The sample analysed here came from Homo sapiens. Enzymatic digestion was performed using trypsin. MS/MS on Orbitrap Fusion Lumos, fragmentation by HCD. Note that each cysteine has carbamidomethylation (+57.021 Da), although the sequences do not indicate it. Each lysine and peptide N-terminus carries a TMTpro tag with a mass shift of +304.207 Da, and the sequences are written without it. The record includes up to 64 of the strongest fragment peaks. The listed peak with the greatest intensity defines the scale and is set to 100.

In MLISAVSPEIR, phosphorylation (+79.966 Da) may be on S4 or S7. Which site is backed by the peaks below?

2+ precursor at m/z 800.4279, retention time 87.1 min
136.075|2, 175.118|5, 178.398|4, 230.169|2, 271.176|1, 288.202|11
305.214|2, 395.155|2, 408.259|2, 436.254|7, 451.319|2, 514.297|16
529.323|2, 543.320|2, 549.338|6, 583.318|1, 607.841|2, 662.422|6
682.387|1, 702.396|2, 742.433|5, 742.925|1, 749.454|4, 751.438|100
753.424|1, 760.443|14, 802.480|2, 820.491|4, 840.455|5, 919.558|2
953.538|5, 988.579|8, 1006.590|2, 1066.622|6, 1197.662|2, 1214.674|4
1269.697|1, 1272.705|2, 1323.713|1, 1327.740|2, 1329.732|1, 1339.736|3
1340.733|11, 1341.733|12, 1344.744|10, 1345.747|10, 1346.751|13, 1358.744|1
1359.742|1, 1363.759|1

On the basis of b4 at 749.454, b5 at 820.491 and b6 at 919.558, the site that fits is S7, not S4. The modification resides on S7; written in full, MLISAVS(ph)PEIR.

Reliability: 99%
Peak identities:
175.118: y1
288.202: y2
514.297: y4
436.254: b1
549.338: b2
662.422: b3
749.454: b4
820.491: b5
919.558: b6
271.176: y2-NH3
583.318: y5-H3PO4
682.387: y6-H3PO4
753.424: y7-H3PO4
840.455: y8-H3PO4
953.538: y9-H3PO4
1066.622: y10-H3PO4
802.480: b5-H2O
988.579: b7-H3PO4
1214.674: b9-H3PO4
408.259: a1
751.438: precursor-H3PO4++
305.214: cleaved tag